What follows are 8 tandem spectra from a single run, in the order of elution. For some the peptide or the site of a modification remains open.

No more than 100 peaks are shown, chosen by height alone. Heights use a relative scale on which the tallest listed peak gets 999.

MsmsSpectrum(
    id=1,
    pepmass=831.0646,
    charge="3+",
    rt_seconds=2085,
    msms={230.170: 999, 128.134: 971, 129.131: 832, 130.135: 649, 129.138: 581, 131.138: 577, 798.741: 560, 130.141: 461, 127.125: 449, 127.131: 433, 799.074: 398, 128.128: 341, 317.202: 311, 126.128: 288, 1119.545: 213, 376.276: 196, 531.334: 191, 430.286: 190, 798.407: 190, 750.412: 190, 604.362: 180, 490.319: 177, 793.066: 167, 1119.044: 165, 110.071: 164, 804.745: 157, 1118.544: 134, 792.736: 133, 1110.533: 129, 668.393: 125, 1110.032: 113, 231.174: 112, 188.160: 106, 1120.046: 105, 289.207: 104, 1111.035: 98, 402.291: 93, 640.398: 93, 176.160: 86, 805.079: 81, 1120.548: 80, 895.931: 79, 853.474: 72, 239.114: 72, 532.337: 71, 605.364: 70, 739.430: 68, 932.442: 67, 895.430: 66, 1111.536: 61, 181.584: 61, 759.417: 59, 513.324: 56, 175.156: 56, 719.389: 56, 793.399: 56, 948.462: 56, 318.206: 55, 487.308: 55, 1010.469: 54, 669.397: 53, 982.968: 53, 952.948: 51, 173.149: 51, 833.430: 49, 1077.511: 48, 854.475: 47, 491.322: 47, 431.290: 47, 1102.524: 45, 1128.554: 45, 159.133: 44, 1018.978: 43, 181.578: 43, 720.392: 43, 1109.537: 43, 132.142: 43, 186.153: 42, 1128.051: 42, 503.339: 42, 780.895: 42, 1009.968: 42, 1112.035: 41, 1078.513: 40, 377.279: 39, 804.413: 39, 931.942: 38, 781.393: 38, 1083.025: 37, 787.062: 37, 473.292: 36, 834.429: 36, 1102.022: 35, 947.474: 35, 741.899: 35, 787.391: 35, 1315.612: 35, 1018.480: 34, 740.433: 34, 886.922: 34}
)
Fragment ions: 376.276 -> y1; 490.319 -> y2; 604.362 -> y3; 719.389 -> y4; 833.430 -> y5; 948.462 -> y6; 1077.511 -> y7; 317.202 -> b1; 430.286 -> b2; 531.334 -> b3; 668.393 -> b4; 739.430 -> b5; 853.474 -> b6; 473.292 -> y2-NH3; 931.942 -> y14-H3PO4^2; 513.324 -> b3-H2O; 780.895 -> b12-H3PO4^2; 895.430 -> b14-H3PO4^2; 289.207 -> a1; 402.291 -> a2; 503.339 -> a3; 640.398 -> a4; 798.407 -> precursor-H3PO4^3; 110.071 -> Imm-H; 230.170 -> intact tag; 126.128 -> tag reporter; 127.125 -> tag reporter; 127.131 -> tag reporter; 128.128 -> tag reporter; 128.134 -> tag reporter; 129.131 -> tag reporter; 129.138 -> tag reporter; 130.135 -> tag reporter; 130.141 -> tag reporter; 131.138 -> tag reporter; 132.142 -> tag reporter iso1; 231.174 -> intact tag iso1; 318.206 -> b1 iso1; 377.279 -> y1 iso1; 431.290 -> b2 iso1; 491.322 -> y2 iso1; 532.337 -> b3 iso1; 605.364 -> y3 iso1; 669.397 -> b4 iso1; 720.392 -> y4 iso1; 740.433 -> b5 iso1; 781.393 -> b12-H3PO4^2 iso1; 834.429 -> y5 iso1; 854.475 -> b6 iso1; 895.931 -> b14-H3PO4^2 iso1; 932.442 -> y14-H3PO4^2 iso1; 1078.513 -> y7 iso1
Likeliest peptide: [TMT6plex]-SLTHANSRT[Phospho]HEN[Deamidated]NDNNK[TMT6plex] [highly likely, 90%]

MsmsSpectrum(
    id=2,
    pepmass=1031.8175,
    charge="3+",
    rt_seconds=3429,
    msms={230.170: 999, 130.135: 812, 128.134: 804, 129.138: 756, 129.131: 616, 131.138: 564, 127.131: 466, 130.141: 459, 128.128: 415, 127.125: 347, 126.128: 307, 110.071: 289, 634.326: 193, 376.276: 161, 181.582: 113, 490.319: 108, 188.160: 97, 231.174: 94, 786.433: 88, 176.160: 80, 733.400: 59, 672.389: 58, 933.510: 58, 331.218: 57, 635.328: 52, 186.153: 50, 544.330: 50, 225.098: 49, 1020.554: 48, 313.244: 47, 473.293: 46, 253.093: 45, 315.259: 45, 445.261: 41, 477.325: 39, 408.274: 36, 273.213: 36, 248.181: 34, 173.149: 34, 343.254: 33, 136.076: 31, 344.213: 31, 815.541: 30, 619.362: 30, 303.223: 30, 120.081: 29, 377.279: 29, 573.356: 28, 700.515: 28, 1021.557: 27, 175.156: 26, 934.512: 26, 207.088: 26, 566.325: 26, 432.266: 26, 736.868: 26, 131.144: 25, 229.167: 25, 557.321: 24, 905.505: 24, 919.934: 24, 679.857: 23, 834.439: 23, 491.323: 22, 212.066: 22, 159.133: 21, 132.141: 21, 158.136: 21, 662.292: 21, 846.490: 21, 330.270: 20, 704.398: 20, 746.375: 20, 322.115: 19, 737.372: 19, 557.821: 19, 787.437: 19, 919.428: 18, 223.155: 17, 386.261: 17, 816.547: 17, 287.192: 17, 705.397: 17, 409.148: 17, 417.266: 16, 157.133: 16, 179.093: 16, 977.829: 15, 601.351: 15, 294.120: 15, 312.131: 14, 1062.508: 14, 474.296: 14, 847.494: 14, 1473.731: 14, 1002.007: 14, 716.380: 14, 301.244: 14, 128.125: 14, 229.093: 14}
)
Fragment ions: 376.276 -> y1; 490.319 -> y2; 619.362 -> y3; 733.400 -> y4; 846.490 -> y5; 1020.554 -> y7; 343.254 -> b1; 700.515 -> b2; 815.541 -> b3; 408.274 -> b3^2; 473.293 -> y2-NH3; 601.351 -> y3-H2O; 716.380 -> y4-NH3; 557.321 -> b6-H3PO4^2; 736.868 -> b9-H3PO4^2; 919.428 -> b12-H3PO4^2; 315.259 -> a1; 294.120 -> int. HSS-H2O; 312.131 -> int. HSS; 110.071 -> Imm-H; 136.076 -> Imm-Y; 230.170 -> intact tag; 126.128 -> tag reporter; 127.125 -> tag reporter; 127.131 -> tag reporter; 128.125 -> tag reporter; 128.128 -> tag reporter; 128.134 -> tag reporter; 129.131 -> tag reporter; 129.138 -> tag reporter; 130.135 -> tag reporter; 130.141 -> tag reporter; 131.138 -> tag reporter; 131.144 -> tag reporter; 132.141 -> tag reporter iso1; 231.174 -> intact tag iso1; 377.279 -> y1 iso1; 474.296 -> y2-NH3 iso1; 491.323 -> y2 iso1; 557.821 -> b6-H3PO4^2 iso1; 737.372 -> b9-H3PO4^2 iso1; 816.547 -> b3 iso1; 847.494 -> y5 iso1; 919.934 -> b12-H3PO4^2 iso1; 1021.557 -> y7 iso1
Likeliest peptide: [TMT6plex]-IK[TMT6plex]DS[Phospho]NDEDDSYDHSSINENK[TMT6plex] with an M+1 precursor [highly likely, 85%]; alternatively [TMT6plex]-IK[TMT6plex]DSNDEDDS[Phospho]YDHSSINENK[TMT6plex] with an M+1 precursor [less likely, 10%]; alternatively [TMT6plex]-IK[TMT6plex]DSNDEDDSY[Phospho]DHSSINENK[TMT6plex] with an M+1 precursor [less likely, 5%]
The fragments leave the site open.

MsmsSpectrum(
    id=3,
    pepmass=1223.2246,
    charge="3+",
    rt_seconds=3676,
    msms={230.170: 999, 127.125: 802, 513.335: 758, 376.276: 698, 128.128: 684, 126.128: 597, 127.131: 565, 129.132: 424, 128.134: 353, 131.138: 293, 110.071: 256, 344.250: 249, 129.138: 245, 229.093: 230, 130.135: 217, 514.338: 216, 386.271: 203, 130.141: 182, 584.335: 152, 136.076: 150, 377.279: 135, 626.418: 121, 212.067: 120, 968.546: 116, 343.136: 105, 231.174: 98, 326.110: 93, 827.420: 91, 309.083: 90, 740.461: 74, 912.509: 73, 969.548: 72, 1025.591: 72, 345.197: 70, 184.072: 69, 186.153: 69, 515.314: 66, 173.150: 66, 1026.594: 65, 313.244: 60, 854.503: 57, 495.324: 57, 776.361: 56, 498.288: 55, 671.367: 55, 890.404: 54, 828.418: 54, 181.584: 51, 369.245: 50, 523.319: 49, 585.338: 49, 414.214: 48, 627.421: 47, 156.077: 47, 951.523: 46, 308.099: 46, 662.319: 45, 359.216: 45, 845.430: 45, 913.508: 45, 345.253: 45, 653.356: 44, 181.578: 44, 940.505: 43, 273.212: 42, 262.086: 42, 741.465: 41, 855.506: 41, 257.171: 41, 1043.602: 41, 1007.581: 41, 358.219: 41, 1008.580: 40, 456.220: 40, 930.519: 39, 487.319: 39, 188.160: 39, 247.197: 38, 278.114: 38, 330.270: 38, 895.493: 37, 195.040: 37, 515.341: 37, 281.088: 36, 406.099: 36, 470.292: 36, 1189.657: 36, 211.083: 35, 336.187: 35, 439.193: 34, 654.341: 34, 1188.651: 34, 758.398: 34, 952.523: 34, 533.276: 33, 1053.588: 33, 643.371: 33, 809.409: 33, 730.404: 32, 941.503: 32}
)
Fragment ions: 376.276 -> y1; 513.335 -> y2; 257.171 -> y2^2; 626.418 -> y3; 740.461 -> y4; 854.503 -> y5; 968.546 -> y6; 386.271 -> b1; 515.314 -> b2; 495.324 -> y2-H2O; 951.523 -> y6-NH3; 498.288 -> b2-NH3; 584.335 -> b3-H3PO4; 671.367 -> b4-H3PO4; 336.187 -> b4-H3PO4^2; 758.398 -> b5-H3PO4; 845.430 -> b6-H3PO4; 487.319 -> a2; 343.136 -> int. NNN; 456.220 -> int. NNIN; 110.071 -> Imm-H; 136.076 -> Imm-Y; 230.170 -> intact tag; 126.128 -> tag reporter; 127.125 -> tag reporter; 127.131 -> tag reporter; 128.128 -> tag reporter; 128.134 -> tag reporter; 129.132 -> tag reporter; 129.138 -> tag reporter; 130.135 -> tag reporter; 130.141 -> tag reporter; 131.138 -> tag reporter; 231.174 -> intact tag iso1; 377.279 -> y1 iso1; 514.338 -> y2 iso1; 515.341 -> y2 iso2; 585.338 -> b3-H3PO4 iso1; 627.421 -> y3 iso1; 741.465 -> y4 iso1; 855.506 -> y5 iso1; 952.523 -> y6-NH3 iso1; 969.548 -> y6 iso1
Likeliest peptide: [TMT6plex]-RES[Phospho]SSSLLY[Phospho]NNNNNNNM[Oxidation]NNINNNIHK[TMT6plex] with an M+1 precursor [about even, 50%]; alternatively [TMT6plex]-RESS[Phospho]SSLLY[Phospho]NNNNNNNM[Oxidation]NNINNNIHK[TMT6plex] with an M+1 precursor [less likely, 25%]; alternatively [TMT6plex]-RESSSS[Phospho]LLY[Phospho]NNNNNNNM[Oxidation]NNINNNIHK[TMT6plex] with an M+1 precursor [less likely, 10%]; alternatively [TMT6plex]-RESSS[Phospho]SLLY[Phospho]NNNNNNNM[Oxidation]NNINNNIHK[TMT6plex] with an M+1 precursor [less likely, 5%]
The fragments leave the site open.

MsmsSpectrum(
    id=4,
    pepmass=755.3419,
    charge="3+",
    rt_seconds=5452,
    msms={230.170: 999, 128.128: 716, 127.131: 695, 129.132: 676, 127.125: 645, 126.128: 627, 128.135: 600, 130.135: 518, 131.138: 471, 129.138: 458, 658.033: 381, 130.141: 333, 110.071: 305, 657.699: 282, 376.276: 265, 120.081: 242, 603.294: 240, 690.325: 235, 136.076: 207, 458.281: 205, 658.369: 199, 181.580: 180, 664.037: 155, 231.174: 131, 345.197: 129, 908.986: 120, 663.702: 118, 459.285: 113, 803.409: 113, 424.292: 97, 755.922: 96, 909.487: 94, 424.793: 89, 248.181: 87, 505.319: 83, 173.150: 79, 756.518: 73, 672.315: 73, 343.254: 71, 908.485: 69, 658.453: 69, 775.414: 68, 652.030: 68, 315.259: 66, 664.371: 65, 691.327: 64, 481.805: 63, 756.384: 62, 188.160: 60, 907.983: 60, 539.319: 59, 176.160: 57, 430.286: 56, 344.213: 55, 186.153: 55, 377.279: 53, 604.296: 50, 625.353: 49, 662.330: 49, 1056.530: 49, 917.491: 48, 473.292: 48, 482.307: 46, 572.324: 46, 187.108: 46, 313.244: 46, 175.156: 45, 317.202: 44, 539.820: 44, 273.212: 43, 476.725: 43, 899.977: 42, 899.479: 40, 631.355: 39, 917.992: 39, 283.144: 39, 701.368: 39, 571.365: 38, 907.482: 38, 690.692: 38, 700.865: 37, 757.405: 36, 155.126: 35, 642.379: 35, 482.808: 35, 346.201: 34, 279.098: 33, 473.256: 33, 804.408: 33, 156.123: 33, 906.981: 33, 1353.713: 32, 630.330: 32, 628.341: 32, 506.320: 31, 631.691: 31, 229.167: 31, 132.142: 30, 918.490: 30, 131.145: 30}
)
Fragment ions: 376.276 -> y1; 424.292 -> y3^2; 481.805 -> y4^2; 539.319 -> y5^2; 343.254 -> b1; 458.281 -> b2; 571.365 -> b3; 473.292 -> y4-NH3^2; 315.259 -> a1; 430.286 -> a2; 230.170 -> intact tag; 126.128 -> tag reporter; 127.125 -> tag reporter; 127.131 -> tag reporter; 128.128 -> tag reporter; 128.135 -> tag reporter; 129.132 -> tag reporter; 129.138 -> tag reporter; 130.135 -> tag reporter; 130.141 -> tag reporter; 131.138 -> tag reporter; 131.145 -> tag reporter; 132.142 -> tag reporter iso1; 231.174 -> intact tag iso1; 377.279 -> y1 iso1; 424.793 -> y3^2 iso1; 459.285 -> b2 iso1; 482.307 -> y4^2 iso1; 482.808 -> y4^2 iso2; 539.820 -> y5^2 iso1
Likeliest peptide: [TMT6plex]-IDIS[Phospho]S[Phospho]S[Phospho]DDDNK[TMT6plex]K[TMT6plex] [highly likely, 90%]
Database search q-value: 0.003

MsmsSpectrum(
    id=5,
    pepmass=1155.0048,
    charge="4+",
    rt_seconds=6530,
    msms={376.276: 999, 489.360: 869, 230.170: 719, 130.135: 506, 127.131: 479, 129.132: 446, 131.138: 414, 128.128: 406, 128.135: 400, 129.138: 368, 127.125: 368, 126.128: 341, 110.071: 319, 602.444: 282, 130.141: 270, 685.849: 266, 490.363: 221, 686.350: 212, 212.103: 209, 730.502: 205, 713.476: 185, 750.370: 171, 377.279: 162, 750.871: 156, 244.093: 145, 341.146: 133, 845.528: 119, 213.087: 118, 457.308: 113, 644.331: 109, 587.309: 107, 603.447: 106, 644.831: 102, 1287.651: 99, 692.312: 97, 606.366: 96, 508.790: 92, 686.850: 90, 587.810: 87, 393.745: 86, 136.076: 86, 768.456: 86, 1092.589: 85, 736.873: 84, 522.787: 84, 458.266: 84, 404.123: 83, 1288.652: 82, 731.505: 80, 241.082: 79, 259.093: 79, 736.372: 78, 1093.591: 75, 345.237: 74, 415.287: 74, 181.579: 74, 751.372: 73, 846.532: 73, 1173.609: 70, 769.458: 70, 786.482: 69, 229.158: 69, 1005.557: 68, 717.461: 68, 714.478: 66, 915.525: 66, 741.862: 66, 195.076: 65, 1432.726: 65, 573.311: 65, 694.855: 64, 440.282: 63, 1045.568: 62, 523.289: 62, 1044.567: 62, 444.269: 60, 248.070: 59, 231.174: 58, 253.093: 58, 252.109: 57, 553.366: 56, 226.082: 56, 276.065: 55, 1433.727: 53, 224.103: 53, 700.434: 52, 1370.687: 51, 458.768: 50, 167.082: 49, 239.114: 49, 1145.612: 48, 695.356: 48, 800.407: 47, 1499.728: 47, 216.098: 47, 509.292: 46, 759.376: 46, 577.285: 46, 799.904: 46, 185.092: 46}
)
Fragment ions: 376.276 -> y1; 489.360 -> y2; 602.444 -> y3; 730.502 -> y4; 845.528 -> y5; 1005.557 -> y6; 1092.589 -> y7; 1432.726 -> y10; 457.308 -> b2; 229.158 -> b2^2; 717.461 -> b4; 713.476 -> y4-NH3; 440.282 -> b2-NH3; 553.366 -> b3-NH3; 700.434 -> b4-NH3; 786.482 -> b5-H3PO4; 393.745 -> b5-H3PO4^2; 915.525 -> b6-H3PO4; 458.266 -> b6-H3PO4^2; 1044.567 -> b7-H3PO4; 522.787 -> b7-H3PO4^2; 1173.609 -> b8-H3PO4; 587.309 -> b8-H3PO4^2; 1287.651 -> b9-H3PO4; 644.331 -> b9-H3PO4^2; 694.855 -> b10-H3PO4^2; 759.376 -> b11-H3PO4^2; 212.103 -> int. NP; 216.098 -> int. NT; 226.082 -> int. EN-H2O; 239.114 -> int. HT; 241.082 -> int. EE-H2O; 244.093 -> int. EN; 248.070 -> int. SC[Carbamidomethyl]; 252.109 -> int. NH; 259.093 -> int. EE; 276.065 -> int. C[Carbamidomethyl]D; 341.146 -> int. PNE; 404.123 -> int. C[Carbamidomethyl]DQ; 110.071 -> Imm-H; 230.170 -> intact tag; 126.128 -> tag reporter; 127.125 -> tag reporter; 127.131 -> tag reporter; 128.128 -> tag reporter; 128.135 -> tag reporter; 129.132 -> tag reporter; 129.138 -> tag reporter; 130.135 -> tag reporter; 130.141 -> tag reporter; 131.138 -> tag reporter; 231.174 -> intact tag iso1; 377.279 -> y1 iso1; 458.768 -> b6-H3PO4^2 iso1; 490.363 -> y2 iso1; 523.289 -> b7-H3PO4^2 iso1; 587.810 -> b8-H3PO4^2 iso1; 603.447 -> y3 iso1; 644.831 -> b9-H3PO4^2 iso1; 695.356 -> b10-H3PO4^2 iso1; 714.478 -> y4-NH3 iso1; 731.505 -> y4 iso1; 846.532 -> y5 iso1; 1045.568 -> b7-H3PO4 iso1; 1093.591 -> y7 iso1; 1288.652 -> b9-H3PO4 iso1; 1433.727 -> y10 iso1
Likeliest peptide: [TMT6plex]-ARIFS[Phospho]EEENTEVES[Phospho]AENNHTNS[Phospho]LNPNESC[Carbamidomethyl]DQIIK[TMT6plex] [about even, 40%]; alternatively [TMT6plex]-ARIFS[Phospho]EEENTEVES[Phospho]AENNHT[Phospho]NSLNPNESC[Carbamidomethyl]DQIIK[TMT6plex] [less likely, 30%]; alternatively [TMT6plex]-ARIFS[Phospho]EEENTEVESAENNHT[Phospho]NS[Phospho]LNPNESC[Carbamidomethyl]DQIIK[TMT6plex] [less likely, 25%]
The fragments leave the site open.

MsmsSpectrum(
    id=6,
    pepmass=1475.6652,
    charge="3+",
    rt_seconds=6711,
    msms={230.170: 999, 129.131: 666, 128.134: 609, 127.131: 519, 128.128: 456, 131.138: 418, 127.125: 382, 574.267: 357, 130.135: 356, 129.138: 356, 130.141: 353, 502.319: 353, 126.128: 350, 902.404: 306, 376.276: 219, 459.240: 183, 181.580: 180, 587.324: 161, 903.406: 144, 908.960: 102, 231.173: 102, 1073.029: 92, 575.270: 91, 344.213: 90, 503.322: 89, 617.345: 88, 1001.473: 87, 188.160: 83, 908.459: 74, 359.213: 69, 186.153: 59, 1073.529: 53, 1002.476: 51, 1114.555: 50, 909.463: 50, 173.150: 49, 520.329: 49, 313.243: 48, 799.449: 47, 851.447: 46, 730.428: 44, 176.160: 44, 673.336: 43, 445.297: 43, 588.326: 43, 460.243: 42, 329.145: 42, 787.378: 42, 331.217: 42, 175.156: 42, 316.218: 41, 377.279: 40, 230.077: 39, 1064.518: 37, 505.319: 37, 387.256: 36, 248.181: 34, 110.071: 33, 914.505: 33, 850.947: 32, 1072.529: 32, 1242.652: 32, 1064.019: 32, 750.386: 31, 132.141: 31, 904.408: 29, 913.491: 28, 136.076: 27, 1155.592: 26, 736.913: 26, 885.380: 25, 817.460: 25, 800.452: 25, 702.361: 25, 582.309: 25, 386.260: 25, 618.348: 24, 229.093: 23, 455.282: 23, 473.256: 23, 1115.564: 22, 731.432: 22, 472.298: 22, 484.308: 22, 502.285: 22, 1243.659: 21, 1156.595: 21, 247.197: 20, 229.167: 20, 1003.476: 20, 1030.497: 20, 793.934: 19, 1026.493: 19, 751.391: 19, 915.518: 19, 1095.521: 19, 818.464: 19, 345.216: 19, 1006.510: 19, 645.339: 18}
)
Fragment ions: 376.276 -> y1; 344.213 -> b1; 459.240 -> b2; 574.267 -> b3; 673.336 -> b4; 787.378 -> b5; 902.404 -> b6; 1001.473 -> b7; 1114.555 -> b8; 850.947 -> b11^2; 908.459 -> b12^2; 1072.529 -> b15^2; 445.297 -> y2-H3PO4; 502.319 -> y3-H3PO4; 617.345 -> y4-H3PO4; 730.428 -> y5-H3PO4; 885.380 -> b6-NH3; 1006.510 -> b14-NH3^2; 1064.019 -> b15-NH3^2; 316.218 -> a1; 645.339 -> a4; 329.145 -> int. DVN; 702.361 -> int. K[TMT6plex]NDD; 230.170 -> intact tag; 126.128 -> tag reporter; 127.125 -> tag reporter; 127.131 -> tag reporter; 128.128 -> tag reporter; 128.134 -> tag reporter; 129.131 -> tag reporter; 129.138 -> tag reporter; 130.135 -> tag reporter; 130.141 -> tag reporter; 131.138 -> tag reporter; 132.141 -> tag reporter iso1; 231.173 -> intact tag iso1; 345.216 -> b1 iso1; 377.279 -> y1 iso1; 460.243 -> b2 iso1; 503.322 -> y3-H3PO4 iso1; 575.270 -> b3 iso1; 618.348 -> y4-H3PO4 iso1; 731.432 -> y5-H3PO4 iso1; 851.447 -> b11^2 iso1; 903.406 -> b6 iso1; 904.408 -> b6 iso2; 908.960 -> b12^2 iso1; 909.463 -> b12^2 iso2; 1002.476 -> b7 iso1; 1003.476 -> b7 iso2; 1064.518 -> b15-NH3^2 iso1; 1073.029 -> b15^2 iso1; 1073.529 -> b15^2 iso2; 1115.564 -> b8 iso1
Likeliest peptide: [TMT6plex]-NDDVNDVIK[TMT6plex]NDDVNDVINNDDEEGANNS[Phospho]LDGS[Phospho]K[TMT6plex] with an M+2 precursor [highly likely, 90%]
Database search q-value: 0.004

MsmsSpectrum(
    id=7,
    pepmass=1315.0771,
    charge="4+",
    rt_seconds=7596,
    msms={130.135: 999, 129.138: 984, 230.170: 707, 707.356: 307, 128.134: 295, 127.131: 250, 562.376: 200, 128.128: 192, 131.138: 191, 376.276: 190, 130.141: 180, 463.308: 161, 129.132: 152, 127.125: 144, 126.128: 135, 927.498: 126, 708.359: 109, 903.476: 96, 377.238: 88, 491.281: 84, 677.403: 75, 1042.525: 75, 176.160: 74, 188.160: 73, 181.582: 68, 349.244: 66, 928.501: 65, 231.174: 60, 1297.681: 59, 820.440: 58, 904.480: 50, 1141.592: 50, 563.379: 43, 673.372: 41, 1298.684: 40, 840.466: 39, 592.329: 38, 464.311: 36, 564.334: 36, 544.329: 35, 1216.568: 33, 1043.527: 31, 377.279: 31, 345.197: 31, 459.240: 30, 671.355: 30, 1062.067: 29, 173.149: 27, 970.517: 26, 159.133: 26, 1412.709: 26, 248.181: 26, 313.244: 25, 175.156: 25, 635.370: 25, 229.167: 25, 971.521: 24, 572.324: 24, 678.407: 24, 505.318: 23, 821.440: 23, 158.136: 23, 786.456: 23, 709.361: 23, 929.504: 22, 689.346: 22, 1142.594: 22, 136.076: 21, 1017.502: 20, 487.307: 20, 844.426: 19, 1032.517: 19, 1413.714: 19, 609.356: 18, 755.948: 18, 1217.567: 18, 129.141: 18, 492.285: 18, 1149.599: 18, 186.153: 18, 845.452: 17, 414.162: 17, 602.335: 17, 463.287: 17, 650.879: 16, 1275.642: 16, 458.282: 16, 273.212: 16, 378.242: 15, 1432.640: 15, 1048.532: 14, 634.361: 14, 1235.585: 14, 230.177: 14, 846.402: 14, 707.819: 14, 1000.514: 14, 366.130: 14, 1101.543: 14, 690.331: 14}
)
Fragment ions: 376.276 -> y1; 463.308 -> y2; 562.376 -> y3; 677.403 -> y4; 840.466 -> y5; 927.498 -> y6; 1042.525 -> y7; 1141.592 -> y8; 1297.681 -> y10; 1412.709 -> y11; 377.238 -> b1; 491.281 -> b2; 592.329 -> b3; 707.356 -> b4; 820.440 -> b5; 689.346 -> b4-H2O; 690.331 -> b4-NH3; 903.476 -> b6-H3PO4; 1032.517 -> b7-H3PO4; 349.244 -> a1; 463.287 -> a2; 564.334 -> a3; 366.130 -> int. DSY; 487.307 -> int. EK[TMT6plex]; 602.335 -> int. DEK[TMT6plex]; 136.076 -> Imm-Y; 230.170 -> intact tag; 126.128 -> tag reporter; 127.125 -> tag reporter; 127.131 -> tag reporter; 128.128 -> tag reporter; 128.134 -> tag reporter; 129.132 -> tag reporter; 129.138 -> tag reporter; 129.141 -> tag reporter; 130.135 -> tag reporter; 130.141 -> tag reporter; 131.138 -> tag reporter; 231.174 -> intact tag iso1; 377.279 -> y1 iso1; 378.242 -> b1 iso1; 464.311 -> y2 iso1; 492.285 -> b2 iso1; 563.379 -> y3 iso1; 678.407 -> y4 iso1; 708.359 -> b4 iso1; 709.361 -> b4 iso2; 821.440 -> b5 iso1; 904.480 -> b6-H3PO4 iso1; 928.501 -> y6 iso1; 929.504 -> y6 iso2; 1043.527 -> y7 iso1; 1142.594 -> y8 iso1; 1298.684 -> y10 iso1; 1413.714 -> y11 iso1
Likeliest peptide: [TMT6plex]-FNTDLT[Phospho]ESDM[Oxidation]DEVDEDEK[TMT6plex]DEK[TMT6plex]T[Phospho]IS[Phospho]DDGVVDSYDVSK[TMT6plex] [more likely than not, 65%]; alternatively [TMT6plex]-FNTDLTES[Phospho]DM[Oxidation]DEVDEDEK[TMT6plex]DEK[TMT6plex]T[Phospho]IS[Phospho]DDGVVDSYDVSK[TMT6plex] [less likely, 20%]; alternatively [TMT6plex]-FNTDLT[Phospho]ES[Phospho]DM[Oxidation]DEVDEDEK[TMT6plex]DEK[TMT6plex]TIS[Phospho]DDGVVDSYDVSK[TMT6plex] [less likely, 5%]
The fragments leave the site open.

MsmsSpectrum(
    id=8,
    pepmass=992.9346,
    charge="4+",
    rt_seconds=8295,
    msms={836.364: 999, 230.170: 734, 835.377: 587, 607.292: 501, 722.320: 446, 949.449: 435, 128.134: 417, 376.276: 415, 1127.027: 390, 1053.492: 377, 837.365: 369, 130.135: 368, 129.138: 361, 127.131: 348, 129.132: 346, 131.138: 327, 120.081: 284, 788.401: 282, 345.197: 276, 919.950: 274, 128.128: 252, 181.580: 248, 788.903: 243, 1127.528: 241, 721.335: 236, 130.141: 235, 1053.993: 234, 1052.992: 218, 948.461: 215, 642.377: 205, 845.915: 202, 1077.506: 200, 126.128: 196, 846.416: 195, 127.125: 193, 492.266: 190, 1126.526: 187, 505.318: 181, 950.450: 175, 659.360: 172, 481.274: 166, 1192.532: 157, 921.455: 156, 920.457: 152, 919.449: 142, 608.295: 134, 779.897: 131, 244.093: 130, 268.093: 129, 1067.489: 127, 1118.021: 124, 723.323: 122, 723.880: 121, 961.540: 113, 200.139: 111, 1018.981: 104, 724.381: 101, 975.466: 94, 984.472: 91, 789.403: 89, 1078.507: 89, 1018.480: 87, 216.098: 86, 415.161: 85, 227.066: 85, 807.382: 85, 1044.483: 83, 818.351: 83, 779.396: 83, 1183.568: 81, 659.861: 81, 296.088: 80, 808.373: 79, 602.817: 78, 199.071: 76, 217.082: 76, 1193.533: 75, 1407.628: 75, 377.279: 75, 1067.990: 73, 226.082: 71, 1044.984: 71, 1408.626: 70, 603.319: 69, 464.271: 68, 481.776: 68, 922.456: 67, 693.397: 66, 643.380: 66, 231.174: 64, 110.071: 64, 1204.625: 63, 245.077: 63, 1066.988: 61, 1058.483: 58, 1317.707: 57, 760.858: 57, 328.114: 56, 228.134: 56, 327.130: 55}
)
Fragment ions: 376.276 -> y1; 505.318 -> y2; 642.377 -> y3; 961.540 -> y5; 481.274 -> y5^2; 1204.625 -> y7; 602.817 -> y7^2; 1317.707 -> y8; 659.360 -> y8^2; 723.880 -> y9^2; 788.401 -> y10^2; 845.915 -> y11^2; 919.449 -> y12^2; 345.197 -> b1; 492.266 -> b2; 607.292 -> b3; 722.320 -> b4; 836.364 -> b5; 949.449 -> b6; 1077.506 -> b7; 1192.532 -> b8; 779.396 -> y10-H2O^2; 975.466 -> y13-NH3^2; 1018.480 -> y14-H3PO4^2; 818.351 -> b5-H2O; 464.271 -> a2; 921.455 -> a6; 200.139 -> int. NI-CO; 216.098 -> int. QD-CO; 217.082 -> int. DE-CO; 227.066 -> int. DE-H2O; 228.134 -> int. NI; 244.093 -> int. QD; 245.077 -> int. DE; 110.071 -> Imm-H; 120.081 -> Imm-F; 230.170 -> intact tag; 126.128 -> tag reporter; 127.125 -> tag reporter; 127.131 -> tag reporter; 128.128 -> tag reporter; 128.134 -> tag reporter; 129.132 -> tag reporter; 129.138 -> tag reporter; 130.135 -> tag reporter; 130.141 -> tag reporter; 131.138 -> tag reporter; 231.174 -> intact tag iso1; 377.279 -> y1 iso1; 481.776 -> y5^2 iso1; 603.319 -> y7^2 iso1; 608.295 -> b3 iso1; 643.380 -> y3 iso1; 659.861 -> y8^2 iso1; 723.323 -> b4 iso1; 724.381 -> y9^2 iso1; 779.897 -> y10-H2O^2 iso1; 788.903 -> y10^2 iso1; 789.403 -> y10^2 iso2; 837.365 -> b5 iso1; 846.416 -> y11^2 iso1; 919.950 -> y12^2 iso1; 920.457 -> y12^2 iso2; 922.456 -> a6 iso1; 950.450 -> b6 iso1; 1018.981 -> y14-H3PO4^2 iso1; 1078.507 -> b7 iso1; 1193.533 -> b8 iso1
Likeliest peptide: [TMT6plex]-DFDN[Deamidated]NIQDT[Phospho]NLFSS[Phospho]EFDEELNEYRHEK[TMT6plex] with an M+1 precursor [about even, 55%]; alternatively [TMT6plex]-DFDNN[Deamidated]IQDT[Phospho]NLFSS[Phospho]EFDEELNEYRHEK[TMT6plex] with an M+1 precursor [less likely, 30%]

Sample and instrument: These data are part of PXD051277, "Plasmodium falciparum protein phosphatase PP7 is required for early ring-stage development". Species sampled: Plasmodium falciparum 3D7. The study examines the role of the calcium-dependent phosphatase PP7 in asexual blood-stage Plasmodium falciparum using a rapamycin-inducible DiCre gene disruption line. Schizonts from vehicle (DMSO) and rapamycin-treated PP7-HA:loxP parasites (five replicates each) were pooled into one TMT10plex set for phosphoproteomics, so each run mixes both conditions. Conditions of this sample: strain: 3D7 DiCre PP7-HA:loxP; material: schizonts (saponin-lysed parasite pellet); medium: RPMI 1640 with Albumax II in human erythrocytes; extract: SMOAC phosphopeptide enrichment, basic reversed-phase fractionation; tmt channels: vehicle (DMSO) vs rapamycin-induced PP7 disruption, 5 each; fraction: fraction 4. Digestion enzyme: trypsin. Fragmentation was carried out by HCD, with Orbitrap Eclipse as the instrument.